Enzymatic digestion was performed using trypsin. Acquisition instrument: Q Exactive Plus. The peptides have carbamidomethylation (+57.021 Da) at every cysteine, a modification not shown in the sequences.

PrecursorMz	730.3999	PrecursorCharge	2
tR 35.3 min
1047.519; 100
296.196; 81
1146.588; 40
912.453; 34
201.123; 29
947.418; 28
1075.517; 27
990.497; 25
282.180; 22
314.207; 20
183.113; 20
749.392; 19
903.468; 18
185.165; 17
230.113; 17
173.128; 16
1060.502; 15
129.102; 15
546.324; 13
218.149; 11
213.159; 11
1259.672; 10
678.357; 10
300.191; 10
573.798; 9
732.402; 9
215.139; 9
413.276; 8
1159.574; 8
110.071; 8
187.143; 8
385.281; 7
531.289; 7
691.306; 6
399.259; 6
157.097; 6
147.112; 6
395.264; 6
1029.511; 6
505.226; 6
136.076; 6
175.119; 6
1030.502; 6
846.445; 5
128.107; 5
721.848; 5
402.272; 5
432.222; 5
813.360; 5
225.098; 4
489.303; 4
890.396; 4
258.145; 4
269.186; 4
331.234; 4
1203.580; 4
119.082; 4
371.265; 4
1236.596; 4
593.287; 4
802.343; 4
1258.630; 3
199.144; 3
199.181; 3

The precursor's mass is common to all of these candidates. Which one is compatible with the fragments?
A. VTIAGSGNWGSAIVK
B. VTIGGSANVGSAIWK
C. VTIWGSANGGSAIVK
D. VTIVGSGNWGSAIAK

Option: D; peptide: VTIVGSGNWGSAIAK. Match counts for b and y ions: 7 for A, 6 for B, 7 for C and 17 for D.

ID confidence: secure
Peak labels: 129.102 [y1-H2O], 147.112 [y1], 157.097 [internal VG], 173.128 [a2], 183.113 [b2-H2O], 185.165 [internal IV-CO], 187.143 [internal TI-CO], 201.123 [b2], 213.159 [internal IV], 215.139 [internal TI], 218.149 [y2], 296.196 [b3-H2O], 314.207 [b3], 331.234 [y3], 385.281 [a4], 395.264 [b4-H2O], 402.272 [y4], 413.276 [b4], 489.303 [y5], 546.324 [y6], 573.798 [y12++], 732.402 [y7], 846.445 [y8], 903.468 [y9], 990.497 [y10], 1029.511 [y11-H2O], 1030.502 [y11-NH3], 1047.519 [y11], 1146.588 [y12], 1259.672 [y13]